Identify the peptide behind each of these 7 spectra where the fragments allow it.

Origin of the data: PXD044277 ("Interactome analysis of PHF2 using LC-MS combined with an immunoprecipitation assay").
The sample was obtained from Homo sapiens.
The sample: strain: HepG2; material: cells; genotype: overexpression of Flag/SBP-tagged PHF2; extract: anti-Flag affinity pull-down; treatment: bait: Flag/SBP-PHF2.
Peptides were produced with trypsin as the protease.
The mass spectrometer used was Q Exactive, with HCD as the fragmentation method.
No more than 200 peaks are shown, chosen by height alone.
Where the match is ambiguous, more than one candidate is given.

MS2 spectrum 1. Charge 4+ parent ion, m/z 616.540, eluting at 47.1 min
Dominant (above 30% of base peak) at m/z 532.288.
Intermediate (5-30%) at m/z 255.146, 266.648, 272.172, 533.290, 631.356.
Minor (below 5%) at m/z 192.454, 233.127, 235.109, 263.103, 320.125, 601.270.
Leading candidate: unassigned

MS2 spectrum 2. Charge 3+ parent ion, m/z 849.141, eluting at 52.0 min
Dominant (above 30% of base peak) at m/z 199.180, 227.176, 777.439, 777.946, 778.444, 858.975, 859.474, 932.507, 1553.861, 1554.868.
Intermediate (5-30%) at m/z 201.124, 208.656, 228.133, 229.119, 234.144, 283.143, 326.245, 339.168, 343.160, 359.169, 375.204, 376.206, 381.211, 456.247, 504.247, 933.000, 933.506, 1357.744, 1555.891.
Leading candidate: IIVENLFYPVTLDVLH(cam)QIFSK
Estimated probability: 0.30
Alternative assignments: IIVENLFYPVTLD(cam)VLHQIFSK, probability 0.05
These differ only in where the modification sits.
Interpreted peaks for the leading candidate: 199.180 -> a2; 201.124 -> int VT; 227.176 -> b2; 228.133 -> int NL; 229.119 -> int VE; 234.144 -> y2; 326.245 -> b3; 343.160 -> int VEN; 375.204 -> int NLF; 381.211 -> y3; 456.247 -> int IVEN; 504.247 -> int ENLF; 777.439 -> y13(2+); 777.946 -> y13(2+) 13C; 778.444 -> y13(2+) 13C2; 858.975 -> y14(2+); 859.474 -> y14(2+) 13C; 932.507 -> y15(2+); 933.000 -> y15(2+) 13C; 933.506 -> y15(2+) 13C2; 1357.744 -> y11; 1553.861 -> y13; 1554.868 -> y13 13C

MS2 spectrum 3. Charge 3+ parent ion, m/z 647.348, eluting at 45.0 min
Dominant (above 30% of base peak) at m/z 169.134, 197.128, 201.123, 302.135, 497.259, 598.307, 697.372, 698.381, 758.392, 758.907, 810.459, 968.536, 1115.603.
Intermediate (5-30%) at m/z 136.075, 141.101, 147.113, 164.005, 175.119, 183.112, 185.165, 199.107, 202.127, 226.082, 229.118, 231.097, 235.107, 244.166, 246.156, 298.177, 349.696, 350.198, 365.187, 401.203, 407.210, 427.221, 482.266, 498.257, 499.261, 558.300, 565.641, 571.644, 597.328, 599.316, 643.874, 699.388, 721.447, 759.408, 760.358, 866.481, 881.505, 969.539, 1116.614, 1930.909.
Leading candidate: DLPVTEAVFSALVTGH(cam)AR
Estimated probability: 0.75
Alternative assignments: none close
Interpreted peaks: 169.134 -> int PV-28; 175.119 -> y1; 197.128 -> int PV; 201.123 -> a2; 202.127 -> a2 13C; 229.118 -> b2; 231.097 -> int TE; 235.107 -> int FS; 246.156 -> y2; 298.177 -> a3; 302.135 -> int TEA; 401.203 -> int VTEA; 427.221 -> int PVTE; 497.259 -> y4; 498.257 -> int PVTEA; 499.261 -> int PVTEA 13C; 558.300 -> y10(2+); 597.328 -> int PVTEAV; 598.307 -> y5; 599.316 -> y5 13C; 697.372 -> y6; 698.381 -> y6 13C; 699.388 -> y6 13C2; 758.392 -> y14(2+); 810.459 -> y7; 881.505 -> y8; 968.536 -> y9; 969.539 -> y9 13C; 1115.603 -> y10; 1116.614 -> y10 13C

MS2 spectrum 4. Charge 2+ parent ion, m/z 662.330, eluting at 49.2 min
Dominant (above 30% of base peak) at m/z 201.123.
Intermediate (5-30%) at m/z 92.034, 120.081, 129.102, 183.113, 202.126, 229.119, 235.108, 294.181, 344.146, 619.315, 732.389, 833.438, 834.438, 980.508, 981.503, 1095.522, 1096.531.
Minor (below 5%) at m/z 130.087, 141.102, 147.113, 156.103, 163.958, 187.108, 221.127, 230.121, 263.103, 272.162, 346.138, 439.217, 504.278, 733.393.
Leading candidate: DLDFTIDLD(-h2o)FK
Estimated probability: 0.80
Alternative assignments: DLDFTID(-h2o)LDFK, probability 0.10
These differ only in where the modification sits.
Interpreted peaks for the leading candidate: 120.081 -> imm(F); 129.102 -> y1-18; 130.087 -> y1-17; 147.113 -> y1; 201.123 -> a2; 202.126 -> a2 13C; 229.119 -> b2; 230.121 -> b2 13C; 235.108 -> int DF-28; 263.103 -> int DF; 294.181 -> y2; 344.146 -> b3; 439.217 -> int IDLD(-h2o); 504.278 -> y4; 619.315 -> y5; 732.389 -> y6; 733.393 -> y6 13C; 833.438 -> y7; 834.438 -> y7 13C; 980.508 -> y8; 981.503 -> y8 13C; 1095.522 -> y9; 1096.531 -> y9 13C

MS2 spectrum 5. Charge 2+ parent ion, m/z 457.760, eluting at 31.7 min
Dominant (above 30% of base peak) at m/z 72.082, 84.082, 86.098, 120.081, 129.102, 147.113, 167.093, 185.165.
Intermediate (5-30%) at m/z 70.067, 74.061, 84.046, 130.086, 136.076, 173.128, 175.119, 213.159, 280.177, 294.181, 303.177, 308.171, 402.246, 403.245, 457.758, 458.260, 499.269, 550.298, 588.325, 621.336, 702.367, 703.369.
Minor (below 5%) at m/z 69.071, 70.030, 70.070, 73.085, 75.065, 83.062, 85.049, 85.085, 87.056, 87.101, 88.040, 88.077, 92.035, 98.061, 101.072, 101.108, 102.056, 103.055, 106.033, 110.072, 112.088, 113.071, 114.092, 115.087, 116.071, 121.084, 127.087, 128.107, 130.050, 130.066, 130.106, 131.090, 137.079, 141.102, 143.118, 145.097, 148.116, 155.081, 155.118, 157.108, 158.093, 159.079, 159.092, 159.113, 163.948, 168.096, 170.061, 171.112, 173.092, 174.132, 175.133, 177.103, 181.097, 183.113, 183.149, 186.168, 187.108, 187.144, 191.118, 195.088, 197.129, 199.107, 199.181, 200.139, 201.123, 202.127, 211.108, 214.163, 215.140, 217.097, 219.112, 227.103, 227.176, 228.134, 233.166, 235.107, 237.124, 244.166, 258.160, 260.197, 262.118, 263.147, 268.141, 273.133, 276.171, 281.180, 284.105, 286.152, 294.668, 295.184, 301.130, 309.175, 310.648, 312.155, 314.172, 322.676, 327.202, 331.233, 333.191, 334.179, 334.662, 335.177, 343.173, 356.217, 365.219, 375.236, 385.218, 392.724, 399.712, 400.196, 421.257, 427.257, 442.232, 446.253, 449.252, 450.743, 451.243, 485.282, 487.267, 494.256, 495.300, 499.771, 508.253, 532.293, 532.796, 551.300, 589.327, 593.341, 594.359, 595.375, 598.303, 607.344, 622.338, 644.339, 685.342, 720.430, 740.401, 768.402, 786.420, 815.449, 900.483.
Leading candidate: H(cam)LLEAFK
Estimated probability: 0.70
Alternative assignments: (cam)-HLLEAFK, probability 0.20
These differ only in where the modification sits.
Interpreted peaks for the leading candidate: 84.046 -> imm(E-18); 84.082 -> imm(K-17); 85.049 -> imm(E-18) 13C; 85.085 -> imm(K-17) 13C; 86.098 -> imm(L/I); 87.101 -> imm(L/I) 13C; 101.108 -> imm(K); 102.056 -> imm(E); 110.072 -> imm(H); 120.081 -> imm(F); 121.084 -> imm(F) 13C; 129.102 -> y1-18; 130.086 -> y1-17; 131.090 -> y1-17 13C; 147.113 -> y1; 148.116 -> y1 13C; 167.093 -> a1; 168.096 -> a1 13C; 276.171 -> y2-18; 280.177 -> a2; 281.180 -> a2 13C; 294.181 -> y2; 295.184 -> y2 13C; 308.171 -> b2; 309.175 -> b2 13C; 314.172 -> int LEA; 356.217 -> int LLE; 365.219 -> y3; 421.257 -> b3; 427.257 -> int LLEA; 457.758 -> precursor(2+); 458.260 -> precursor(2+) 13C; 494.256 -> y4; 532.293 -> b4-18; 550.298 -> b4; 551.300 -> b4 13C; 593.341 -> a5; 607.344 -> y5; 621.336 -> b5; 622.338 -> b5 13C; 720.430 -> y6; 768.402 -> b6

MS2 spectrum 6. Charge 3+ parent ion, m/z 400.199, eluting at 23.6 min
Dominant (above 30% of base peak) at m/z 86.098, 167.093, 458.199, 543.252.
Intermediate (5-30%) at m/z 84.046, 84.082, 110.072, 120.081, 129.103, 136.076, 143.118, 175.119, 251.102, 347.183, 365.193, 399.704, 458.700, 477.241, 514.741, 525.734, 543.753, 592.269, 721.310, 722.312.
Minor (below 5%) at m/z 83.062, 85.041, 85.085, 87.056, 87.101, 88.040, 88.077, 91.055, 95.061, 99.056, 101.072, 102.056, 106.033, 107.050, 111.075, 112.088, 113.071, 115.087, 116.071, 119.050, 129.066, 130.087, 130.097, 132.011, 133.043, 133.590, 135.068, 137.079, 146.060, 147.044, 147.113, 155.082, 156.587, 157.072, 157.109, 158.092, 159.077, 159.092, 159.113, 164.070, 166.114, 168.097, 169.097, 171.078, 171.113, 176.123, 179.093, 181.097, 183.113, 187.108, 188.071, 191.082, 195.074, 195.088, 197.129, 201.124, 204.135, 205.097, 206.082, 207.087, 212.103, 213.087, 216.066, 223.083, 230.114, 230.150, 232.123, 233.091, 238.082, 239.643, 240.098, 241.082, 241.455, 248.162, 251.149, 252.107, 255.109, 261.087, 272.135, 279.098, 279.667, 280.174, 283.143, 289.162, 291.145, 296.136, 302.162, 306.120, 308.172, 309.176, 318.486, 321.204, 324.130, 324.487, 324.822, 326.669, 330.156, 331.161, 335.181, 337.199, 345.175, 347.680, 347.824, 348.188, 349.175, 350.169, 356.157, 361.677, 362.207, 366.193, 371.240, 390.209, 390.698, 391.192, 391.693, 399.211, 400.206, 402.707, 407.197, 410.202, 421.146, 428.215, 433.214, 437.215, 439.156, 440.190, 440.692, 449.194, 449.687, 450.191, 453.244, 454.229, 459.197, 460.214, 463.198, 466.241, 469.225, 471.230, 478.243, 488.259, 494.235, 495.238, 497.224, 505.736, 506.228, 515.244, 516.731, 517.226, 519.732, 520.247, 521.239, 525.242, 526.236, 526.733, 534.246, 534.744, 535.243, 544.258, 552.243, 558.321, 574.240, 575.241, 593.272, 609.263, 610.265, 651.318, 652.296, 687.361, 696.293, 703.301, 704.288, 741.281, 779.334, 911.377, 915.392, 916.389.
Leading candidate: LGIH(cam)EDSTNR
Estimated probability: 0.90
Alternative assignments: none close
Calculated mass: 1197.5738 Da
Interpreted peaks: 84.046 -> imm(E-18); 86.098 -> imm(L/I); 87.056 -> imm(N); 87.101 -> imm(L/I) 13C; 88.040 -> imm(D); 102.056 -> imm(E); 110.072 -> imm(H); 111.075 -> imm(H) 13C; 112.088 -> imm(R-17); 143.118 -> a2; 157.109 -> y1-18; 158.092 -> y1-17; 171.113 -> b2; 175.119 -> y1; 176.123 -> y1 13C; 239.643 -> b4(2+); 272.135 -> y2-17; 289.162 -> y2; 296.136 -> int H(cam)E-28; 306.120 -> int H(cam)E-18; 308.172 -> int IH(cam); 309.176 -> int IH(cam) 13C; 324.130 -> int H(cam)E; 361.677 -> b6(2+); 365.193 -> int GIH(cam); 390.209 -> y3; 421.146 -> int H(cam)ED-18; 437.215 -> int IH(cam)E; 439.156 -> int H(cam)ED; 449.194 -> y7-18(2+); 449.687 -> y7-17(2+); 450.191 -> y7-17(2+) 13C; 458.199 -> y7(2+); 458.700 -> y7(2+) 13C; 460.214 -> y4-17; 477.241 -> y4; 478.243 -> y4 13C; 494.235 -> int GIH(cam)E; 495.238 -> int GIH(cam)E 13C; 505.736 -> y8-18(2+); 506.228 -> y8-17(2+); 514.741 -> y8(2+); 515.244 -> y8(2+) 13C; 534.246 -> y9-18(2+); 534.744 -> y9-18(2+) 13C; 535.243 -> y9-18(2+) 13C2; 543.252 -> y9(2+); 543.753 -> y9(2+) 13C; 544.258 -> y9(2+) 13C2; 552.243 -> int IH(cam)ED; 592.269 -> y5; 593.272 -> y5 13C; 703.301 -> y6-18; 704.288 -> y6-17; 721.310 -> y6; 722.312 -> y6 13C; 915.392 -> y7; 916.389 -> y7 13C

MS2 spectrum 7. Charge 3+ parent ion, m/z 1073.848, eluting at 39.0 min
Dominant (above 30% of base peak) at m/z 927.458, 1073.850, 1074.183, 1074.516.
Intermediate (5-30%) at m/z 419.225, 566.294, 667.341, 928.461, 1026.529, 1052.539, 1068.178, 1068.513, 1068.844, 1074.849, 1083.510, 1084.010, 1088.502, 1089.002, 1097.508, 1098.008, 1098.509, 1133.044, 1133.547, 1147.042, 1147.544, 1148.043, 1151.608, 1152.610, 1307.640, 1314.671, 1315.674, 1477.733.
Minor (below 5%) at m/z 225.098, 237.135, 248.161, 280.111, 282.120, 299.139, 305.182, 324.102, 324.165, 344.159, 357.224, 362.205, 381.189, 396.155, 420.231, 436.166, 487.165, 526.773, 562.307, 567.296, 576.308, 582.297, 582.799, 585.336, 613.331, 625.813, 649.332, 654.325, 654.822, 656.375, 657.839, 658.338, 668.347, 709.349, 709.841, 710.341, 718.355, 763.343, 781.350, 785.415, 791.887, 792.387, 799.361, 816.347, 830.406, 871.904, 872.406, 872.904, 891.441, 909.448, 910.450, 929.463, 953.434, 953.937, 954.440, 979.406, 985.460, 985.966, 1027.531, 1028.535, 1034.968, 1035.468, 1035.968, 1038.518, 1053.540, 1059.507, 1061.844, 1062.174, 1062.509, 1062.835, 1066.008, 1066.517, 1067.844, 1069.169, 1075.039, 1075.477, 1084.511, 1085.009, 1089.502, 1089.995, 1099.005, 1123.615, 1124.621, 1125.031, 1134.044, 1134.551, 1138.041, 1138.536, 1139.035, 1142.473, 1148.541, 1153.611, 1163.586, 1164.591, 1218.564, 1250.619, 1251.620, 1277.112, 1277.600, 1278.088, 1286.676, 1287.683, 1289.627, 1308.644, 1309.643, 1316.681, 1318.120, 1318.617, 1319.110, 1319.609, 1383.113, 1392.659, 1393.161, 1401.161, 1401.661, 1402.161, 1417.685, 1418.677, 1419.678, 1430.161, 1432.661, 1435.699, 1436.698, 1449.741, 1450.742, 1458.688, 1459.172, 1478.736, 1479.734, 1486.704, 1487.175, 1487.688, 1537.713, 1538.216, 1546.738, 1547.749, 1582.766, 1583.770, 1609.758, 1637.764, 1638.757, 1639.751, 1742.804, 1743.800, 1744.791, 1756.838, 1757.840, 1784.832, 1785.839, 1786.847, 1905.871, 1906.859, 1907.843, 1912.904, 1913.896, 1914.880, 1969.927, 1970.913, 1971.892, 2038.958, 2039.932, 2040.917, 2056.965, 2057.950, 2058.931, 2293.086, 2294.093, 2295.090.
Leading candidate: ISRVEAEDVGVYYC(cam)AN(-nh3)LQELPYTFGGGTK
Estimated probability: 0.30
Alternative assignments: none close
Interpreted peaks: 248.161 -> y2; 305.182 -> y3; 324.102 -> int YC(cam); 357.224 -> b3; 362.205 -> y4; 419.225 -> y5; 420.231 -> y5 13C; 487.165 -> int YYC(cam); 566.294 -> y6; 567.296 -> y6 13C; 585.336 -> b5; 656.375 -> b6; 667.341 -> y7; 668.347 -> y7 13C; 785.415 -> b7; 830.406 -> y8; 909.448 -> y9-18; 910.450 -> y9-18 13C; 927.458 -> y9; 928.461 -> y9 13C; 929.463 -> y9 13C2; 953.434 -> b17-17(2+); 953.937 -> b17-17(2+) 13C; 954.440 -> b17-17(2+) 13C2; 1038.518 -> b10-18; 1067.844 -> precursor-18(3+); 1068.178 -> precursor-17(3+); 1068.513 -> precursor-17(3+) 13C; 1068.844 -> precursor-17(3+) 13C2; 1073.850 -> precursor(3+); 1074.183 -> precursor(3+) 13C; 1074.516 -> precursor(3+) 13C2; 1074.849 -> precursor(3+) 13C3; 1138.041 -> b20-18(2+); 1138.536 -> b20-17(2+); 1139.035 -> b20-17(2+) 13C; 1147.042 -> b20(2+); 1147.544 -> b20(2+) 13C; 1148.043 -> b20(2+) 13C2; 1148.541 -> b20(2+) 13C3; 1277.112 -> b22(2+); 1318.617 -> b23-18(2+); 1319.110 -> b23-18(2+) 13C; 1319.609 -> b23-18(2+) 13C2; 1392.659 -> b24-17(2+); 1393.161 -> b24-17(2+) 13C; 1401.161 -> b24(2+); 1401.661 -> b24(2+) 13C; 1402.161 -> b24(2+) 13C2; 1486.704 -> b27(2+); 1905.871 -> b17-17; 1906.859 -> b17-17 13C; 2293.086 -> b20; 2294.093 -> b20 13C; 2295.090 -> b20 13C2